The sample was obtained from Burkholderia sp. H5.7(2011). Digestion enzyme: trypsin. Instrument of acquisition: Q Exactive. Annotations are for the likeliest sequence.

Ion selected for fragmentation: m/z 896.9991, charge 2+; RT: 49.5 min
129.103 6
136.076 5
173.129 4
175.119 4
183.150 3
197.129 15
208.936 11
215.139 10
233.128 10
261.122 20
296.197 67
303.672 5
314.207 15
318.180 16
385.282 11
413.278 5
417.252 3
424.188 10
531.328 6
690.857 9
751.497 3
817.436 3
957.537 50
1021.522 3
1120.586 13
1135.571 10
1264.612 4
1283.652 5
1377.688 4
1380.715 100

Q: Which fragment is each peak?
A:
y1+ 175.12
y5+ 531.33
y9+ 957.54
y10+ 1120.59
y11+ 1283.65
y12+ 1380.72
y12++ 690.86
b2+ 215.14
b3+ 314.21
b4+ 413.28
b2-H2O+ 197.13
b3-H2O+ 296.20
a4+ 385.28
int PY-CO 233.13
int PY 261.12
int PYY 424.19
immonium Y 136.08

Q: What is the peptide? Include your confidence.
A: LTVVPYYPLTDATLAR (confidence 0.99)